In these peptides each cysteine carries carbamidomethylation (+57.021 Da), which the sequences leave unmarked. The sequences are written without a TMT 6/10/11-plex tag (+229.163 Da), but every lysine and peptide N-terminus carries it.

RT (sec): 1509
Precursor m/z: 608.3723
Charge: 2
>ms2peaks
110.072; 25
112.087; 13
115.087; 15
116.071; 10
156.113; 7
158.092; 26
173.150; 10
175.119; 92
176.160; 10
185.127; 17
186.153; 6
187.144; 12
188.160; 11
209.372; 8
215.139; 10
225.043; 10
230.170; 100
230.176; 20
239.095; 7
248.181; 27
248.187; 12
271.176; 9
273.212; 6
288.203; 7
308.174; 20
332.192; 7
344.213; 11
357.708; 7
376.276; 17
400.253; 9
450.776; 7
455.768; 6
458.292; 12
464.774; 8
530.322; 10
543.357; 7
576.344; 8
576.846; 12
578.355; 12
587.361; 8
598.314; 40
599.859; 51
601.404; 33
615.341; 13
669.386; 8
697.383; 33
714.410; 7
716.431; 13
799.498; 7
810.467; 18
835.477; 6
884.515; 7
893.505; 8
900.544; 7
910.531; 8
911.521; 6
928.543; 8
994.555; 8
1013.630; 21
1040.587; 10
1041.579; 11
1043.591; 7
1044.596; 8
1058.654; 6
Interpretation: NRDVITLR, confident
PTMs: only the fixed ones
Molecular formula: C49[13C]4H95N16[15N]O15
Monoisotopic mass: 1214.7298 Da
Mass error: +0.2 ppm
Protein: START domain-containing protein 10 (STARD10, Q9Y365)
Position in protein: 127-134
Order taken from the database: I5-T6
Explained peaks:
  230.170 cleaved tag
  175.119 y1
  599.859 prec-NH3++
  598.314 b3-NH3
  601.404 y5
  697.383 b4-NH3
  158.092 y1-NH3
  810.467 b5-NH3
  716.431 y6
  112.087 imm R-NH3
  615.341 b3
  187.144 int(IT-CO)
  344.213 b1
  215.139 int(IT)
  271.176 y2-NH3
  910.531 b6-H2O
  928.543 b6
  464.774 b6++
  357.708 b4++
  288.203 y2
  714.410 b4
  900.544 a6
  911.521 b6-NH3
  455.768 b6-H2O++

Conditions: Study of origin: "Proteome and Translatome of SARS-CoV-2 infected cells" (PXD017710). The origin of the sample is Homo sapiens. Human cells were infected with SARS-CoV-2 and their proteome and translatome were profiled at 2, 6, 10 and 24 hours after infection. Samples were multiplexed with TMT labelling, with a bridge channel of control sample, and the pooled multiplex was fractionated by high-pH reversed-phase chromatography. Experimental condition: run type: fraction series; material: cells; fraction: 4. Peptides were generated by digestion with trypsin. The instrument was Q Exactive HF, and the fragmentation method was HCD.